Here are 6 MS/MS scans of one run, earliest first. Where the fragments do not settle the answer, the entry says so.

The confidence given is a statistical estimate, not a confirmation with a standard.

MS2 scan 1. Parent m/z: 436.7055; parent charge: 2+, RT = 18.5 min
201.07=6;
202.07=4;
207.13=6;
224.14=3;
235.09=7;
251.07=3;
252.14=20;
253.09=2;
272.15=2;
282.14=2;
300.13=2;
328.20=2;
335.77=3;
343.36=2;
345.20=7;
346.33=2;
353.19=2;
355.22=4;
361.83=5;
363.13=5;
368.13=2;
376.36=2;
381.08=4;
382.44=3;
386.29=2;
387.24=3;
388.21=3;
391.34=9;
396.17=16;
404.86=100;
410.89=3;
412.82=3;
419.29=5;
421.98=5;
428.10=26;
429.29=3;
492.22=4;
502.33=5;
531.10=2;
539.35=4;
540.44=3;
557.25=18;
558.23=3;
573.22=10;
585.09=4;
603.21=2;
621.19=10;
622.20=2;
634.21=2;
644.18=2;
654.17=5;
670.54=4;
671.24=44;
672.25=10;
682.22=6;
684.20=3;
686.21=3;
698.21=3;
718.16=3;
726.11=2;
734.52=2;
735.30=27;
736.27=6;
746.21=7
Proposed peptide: HNEM[Oxidation]GIR
Posterior probability: 0.99
Error: -0.7 ppm
Matched intensity: 26%
Bond coverage: 6 of 6
Explained peaks: 345.20 (y3 +GIR) | 492.22 (y4 +M[Oxidation]) | 621.19 (y5 +E) | 735.30 (y6 +N) | 252.14 (b2 +HN) | 381.08 (b3 +E) | 585.09 (b5 +M[Oxidation]G) | 698.21 (b6 +I) | 328.20 (y3-NH3) | 235.09 (b2-NH3) | 363.13 (b3-H2O) | 224.14 (a2) | 353.19 (a3) | 557.25 (a5) | 622.20 (y5 isotope) | 736.27 (y6 isotope)

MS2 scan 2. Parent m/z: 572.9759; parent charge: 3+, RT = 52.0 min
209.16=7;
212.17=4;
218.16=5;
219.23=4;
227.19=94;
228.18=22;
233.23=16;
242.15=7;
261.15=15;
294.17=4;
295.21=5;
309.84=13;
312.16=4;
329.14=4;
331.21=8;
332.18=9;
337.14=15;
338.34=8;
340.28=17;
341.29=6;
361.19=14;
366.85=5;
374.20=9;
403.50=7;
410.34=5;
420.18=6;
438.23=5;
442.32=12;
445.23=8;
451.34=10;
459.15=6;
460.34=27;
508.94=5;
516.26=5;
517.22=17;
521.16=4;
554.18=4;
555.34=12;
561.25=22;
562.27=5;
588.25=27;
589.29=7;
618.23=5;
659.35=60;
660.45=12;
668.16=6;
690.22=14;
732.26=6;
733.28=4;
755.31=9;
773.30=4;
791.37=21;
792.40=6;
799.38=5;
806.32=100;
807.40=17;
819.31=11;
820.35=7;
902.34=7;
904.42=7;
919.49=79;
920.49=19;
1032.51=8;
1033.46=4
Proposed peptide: INIPTIFVSGGPM[Oxidation]AAGR
Posterior probability: 0.90
Error: +1.7 ppm
Matched intensity: 8%
Bond coverage: 6 of 16
Explained peaks: 374.20 (y4) | 618.23 (y6 +PM[Oxidation]) | 309.84 (y6^2) | 732.26 (y8 +GG) | 366.85 (y8^2) | 819.31 (y9 +S) | 438.23 (b4) | 799.38 (b7 +TIF) | 420.18 (b4-H2O) | 820.35 (y9 isotope)

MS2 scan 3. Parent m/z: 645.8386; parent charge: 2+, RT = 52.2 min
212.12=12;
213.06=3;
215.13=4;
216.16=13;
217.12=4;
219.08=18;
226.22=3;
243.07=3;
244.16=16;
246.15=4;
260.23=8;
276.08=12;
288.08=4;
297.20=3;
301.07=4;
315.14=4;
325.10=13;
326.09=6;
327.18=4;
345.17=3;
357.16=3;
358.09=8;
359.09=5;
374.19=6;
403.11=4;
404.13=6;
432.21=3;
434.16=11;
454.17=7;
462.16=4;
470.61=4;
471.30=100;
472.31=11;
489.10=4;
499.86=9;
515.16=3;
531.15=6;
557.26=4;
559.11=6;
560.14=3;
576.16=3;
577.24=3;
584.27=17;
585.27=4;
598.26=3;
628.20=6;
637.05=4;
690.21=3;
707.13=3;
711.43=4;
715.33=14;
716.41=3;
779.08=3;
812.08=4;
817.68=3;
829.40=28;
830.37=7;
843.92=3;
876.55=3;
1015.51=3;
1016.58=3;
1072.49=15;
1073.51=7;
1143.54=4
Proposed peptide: FAGWNMIPNIK
Posterior probability: 0.99
Error: +2.8 ppm
Matched intensity: 59%
Bond coverage: 9 of 10
Explained peaks: 260.23 (y2 +IK) | 374.19 (y3 +N) | 471.30 (y4 +P) | 584.27 (y5 +I) | 715.33 (y6 +M) | 829.40 (y7 +N) | 1015.51 (y8 +W) | 1072.49 (y9 +G) | 1143.54 (y10 +A) | 219.08 (b2 +FA) | 276.08 (b3 +G) | 462.16 (b4 +W) | 576.16 (b5 +N) | 357.16 (y3-NH3) | 454.17 (y4-NH3) | 559.11 (b5-NH3) | 690.21 (b6-NH3) | 434.16 (a4) | 472.31 (y4 isotope) | 585.27 (y5 isotope) | 716.41 (y6 isotope) | 830.37 (y7 isotope) | 1073.51 (y9 isotope)

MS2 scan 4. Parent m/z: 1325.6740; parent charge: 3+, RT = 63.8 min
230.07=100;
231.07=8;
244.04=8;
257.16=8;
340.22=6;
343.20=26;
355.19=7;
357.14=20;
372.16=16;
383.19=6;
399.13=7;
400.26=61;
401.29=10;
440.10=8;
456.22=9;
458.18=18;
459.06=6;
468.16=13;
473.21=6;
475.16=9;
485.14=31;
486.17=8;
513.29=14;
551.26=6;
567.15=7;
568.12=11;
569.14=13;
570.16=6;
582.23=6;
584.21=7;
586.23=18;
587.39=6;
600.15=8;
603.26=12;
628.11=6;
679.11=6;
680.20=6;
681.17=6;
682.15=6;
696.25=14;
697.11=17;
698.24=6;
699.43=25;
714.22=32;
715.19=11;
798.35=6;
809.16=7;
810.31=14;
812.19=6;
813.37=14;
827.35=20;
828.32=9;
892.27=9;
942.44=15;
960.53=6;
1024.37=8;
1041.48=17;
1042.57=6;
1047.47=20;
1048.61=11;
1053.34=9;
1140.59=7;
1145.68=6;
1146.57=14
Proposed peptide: TQIDQQIDVVPVSDFTQYDHVLDTAVSFNWIPKR
Posterior probability: 0.99
Error: +3.8 ppm
Matched intensity: 65%
Bond coverage: 17 of 33
Explained peaks: 400.26 (y3 +PKR) | 513.29 (y4 +I) | 257.16 (y4^2) | 699.43 (y5 +W) | 813.37 (y6 +N) | 960.53 (y7 +F) | 1047.47 (y8 +S) | 1146.57 (y9 +V) | 1145.68 (y19^2) | 230.07 (b2 +TQ) | 343.20 (b3 +I) | 458.18 (b4 +D) | 586.23 (b5 +Q) | 714.22 (b6 +Q) | 827.35 (b7 +I) | 942.44 (b8 +D) | 1041.48 (b9 +V) | 1140.59 (b10 +V) | 383.19 (y3-NH3) | 440.10 (b4-H2O) | 569.14 (b5-NH3) | 696.25 (b6-H2O) | 810.31 (b7-NH3) | 1024.37 (b9-NH3) | 401.29 (y3 isotope) | 459.06 (b4 isotope) | 570.16 (b5-NH3 isotope) | 587.39 (b5 isotope) | 715.19 (b6 isotope) | 828.32 (b7 isotope) | 1042.57 (b9 isotope) | 1048.61 (y8 isotope)

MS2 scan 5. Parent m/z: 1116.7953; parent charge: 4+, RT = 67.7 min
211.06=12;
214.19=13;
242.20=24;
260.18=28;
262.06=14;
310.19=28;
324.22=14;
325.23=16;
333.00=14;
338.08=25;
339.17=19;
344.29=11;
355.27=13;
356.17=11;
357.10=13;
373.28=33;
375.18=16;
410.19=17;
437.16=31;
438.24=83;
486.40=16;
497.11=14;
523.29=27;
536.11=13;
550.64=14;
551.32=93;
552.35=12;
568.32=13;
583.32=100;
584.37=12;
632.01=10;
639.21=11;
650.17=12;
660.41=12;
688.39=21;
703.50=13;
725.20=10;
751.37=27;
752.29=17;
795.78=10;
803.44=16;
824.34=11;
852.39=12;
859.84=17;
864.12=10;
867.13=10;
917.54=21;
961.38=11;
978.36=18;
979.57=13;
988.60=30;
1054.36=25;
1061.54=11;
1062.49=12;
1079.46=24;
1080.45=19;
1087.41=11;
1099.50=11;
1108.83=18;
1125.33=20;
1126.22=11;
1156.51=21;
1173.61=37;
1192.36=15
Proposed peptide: FNLKPMDSEEAILQM[Oxidation]NMLGHNFFVFTNAETNLTNVVYR
Posterior probability: 0.45
Competing matches: FNLKPMDSEEAILQMNM[Oxidation]LGHNFFVFTNAETNLTNVVYR 0.40
Too few site-determining ions to place the modification firmly.
Explained peaks under the best match: 338.08 (y2 +YR) | 437.16 (y3 +V) | 536.11 (y4 +V) | 650.17 (y5 +N) | 751.37 (y6 +T) | 978.36 (y8 +NL) | 1079.46 (y9 +T) | 262.06 (b2 +FN) | 375.18 (b3 +L) | 688.39 (b12^2) | 961.38 (y8-NH3) | 357.10 (b3-H2O) | 583.32 (b5-NH3) | 1061.54 (b18^2 or y9-H2O) | 584.37 (b5-NH3 isotope) | 1080.45 (y9 isotope)

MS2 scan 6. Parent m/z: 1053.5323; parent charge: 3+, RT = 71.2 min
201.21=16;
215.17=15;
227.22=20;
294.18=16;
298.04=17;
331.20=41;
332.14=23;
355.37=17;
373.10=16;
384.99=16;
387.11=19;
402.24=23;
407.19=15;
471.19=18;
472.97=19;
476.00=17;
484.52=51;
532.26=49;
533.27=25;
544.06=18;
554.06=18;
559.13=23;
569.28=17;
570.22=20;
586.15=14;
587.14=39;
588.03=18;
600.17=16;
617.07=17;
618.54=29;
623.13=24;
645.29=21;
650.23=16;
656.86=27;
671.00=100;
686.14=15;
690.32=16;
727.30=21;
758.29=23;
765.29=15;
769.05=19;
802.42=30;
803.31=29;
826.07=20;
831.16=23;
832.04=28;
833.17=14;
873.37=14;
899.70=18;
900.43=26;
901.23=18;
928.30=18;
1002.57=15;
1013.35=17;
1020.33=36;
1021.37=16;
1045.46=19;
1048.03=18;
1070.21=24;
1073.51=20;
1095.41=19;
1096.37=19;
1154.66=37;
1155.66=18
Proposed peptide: REETAPFHENEITEDINLFDILPLFR
Posterior probability: 0.99
Error: +1.0 ppm
Matched intensity: 35%
Bond coverage: 12 of 25
Explained peaks: 532.26 (y4) | 645.29 (y5 +L) | 758.29 (y6 +I) | 873.37 (y7 +D) | 1020.33 (y8 +F) | 587.14 (b5) | 294.18 (b5^2) | 831.16 (b7 +PF) | 484.52 (b8^2 +H) | 671.00 (b11^2 +ENE) | 727.30 (b12^2 +I) | 899.70 (b15^2 +TED) | 1013.35 (b17^2 +IN) | 1070.21 (b18^2 +L) | 387.11 (a3) | 588.03 (b5 isotope) | 1021.37 (y8 isotope)

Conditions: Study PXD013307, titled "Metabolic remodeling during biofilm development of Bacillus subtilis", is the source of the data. Species of origin: Bacillus subtilis subsp. subtilis NCIB 3610 = ATCC 6051 = DSM 10. Time-resolved study of metabolic remodeling during pellicle biofilm development in Bacillus subtilis, combining metabolomics, transcriptomics and proteomics. Biofilm cells were sampled at time points from 8 to 32 hours of growth; these runs are proteomic analyses of late biofilm time points. Recorded for this sample: strain: NCIB 3610; material: pellicle biofilm cells; time: 28 h. Cleavage enzyme: trypsin. Fragmentation was carried out by HCD. Expect fragment mass errors of up to 0.5 m/z.